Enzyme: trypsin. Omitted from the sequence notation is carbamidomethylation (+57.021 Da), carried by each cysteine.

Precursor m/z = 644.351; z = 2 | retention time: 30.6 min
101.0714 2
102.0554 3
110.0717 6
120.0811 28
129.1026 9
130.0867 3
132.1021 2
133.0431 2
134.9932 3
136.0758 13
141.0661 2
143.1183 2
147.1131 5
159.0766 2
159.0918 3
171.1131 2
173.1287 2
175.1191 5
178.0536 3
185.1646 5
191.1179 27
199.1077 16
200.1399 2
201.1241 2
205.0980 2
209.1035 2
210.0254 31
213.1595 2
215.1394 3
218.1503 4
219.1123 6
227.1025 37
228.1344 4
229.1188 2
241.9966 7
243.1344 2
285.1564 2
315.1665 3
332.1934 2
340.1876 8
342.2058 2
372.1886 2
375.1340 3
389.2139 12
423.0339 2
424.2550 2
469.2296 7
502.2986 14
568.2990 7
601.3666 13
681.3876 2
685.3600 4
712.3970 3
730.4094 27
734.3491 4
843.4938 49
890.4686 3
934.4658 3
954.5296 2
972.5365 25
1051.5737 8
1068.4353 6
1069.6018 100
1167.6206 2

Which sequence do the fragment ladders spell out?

The precursor, m/z 644.351 with charge state 2+, has neutral mass 1286.687 Da.

y series, reading in from the C-terminus, initial value water plus a proton (19.018):
y1 147.1131: +128.0953 = K
y2 218.1503: +71.0372 = A
y3 332.1934: +114.0431 = N
y4 389.2139: +57.0205 = G
y5 502.2986: +113.0847 = L/I
y6 601.3666: +99.0680 = V
y7 730.4094: +129.0428 = E
y8 843.4938: +113.0844 = L/I
y9 972.5365: +129.0427 = E
MH+ - last y ion: 315.16 = an unresolved gap

Together the steps give (315.16 Da)ELEVLGNAK, with each open stretch written as its mass. Any L could be I.

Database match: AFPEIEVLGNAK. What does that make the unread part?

AFP weighs 315.158, for the gap of 315.16.
The peptide's calculated mass is 1286.687 Da.

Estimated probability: 0.99
Marked peaks: [(147.11, "y1 +K"), (218.15, "y2 +A"), (332.19, "y3 +N"), (389.21, "y4 +G"), (502.30, "y5 +L"), (601.37, "y6 +V"), (730.41, "y7 +E"), (843.49, "y8 +I"), (972.54, "y9 +E"), (219.11, "b2 +AF"), (129.10, "y1-H2O"), (130.09, "y1-NH3"), (200.14, "y2-H2O"), (201.12, "y2-NH3"), (315.17, "y3-NH3"), (372.19, "y4-NH3"), (712.40, "y7-H2O"), (954.53, "y9-H2O"), (1051.57, "y10-H2O"), (191.12, "a2"), (143.12, "int. LG-CO"), (171.11, "int. LG"), (185.16, "int. VL-CO"), (199.11, "int. PE-CO"), (213.16, "int. VL"), (215.14, "int. EI-CO"), (227.10, "int. PE"), (229.12, "int. EV"), (243.13, "int. EI"), (285.16, "int. LGN"), (340.19, "int. PEI"), (469.23, "int. PEIE"), (568.30, "int. PEIEV"), (102.06, "Imm-E"), (120.08, "Imm-F")]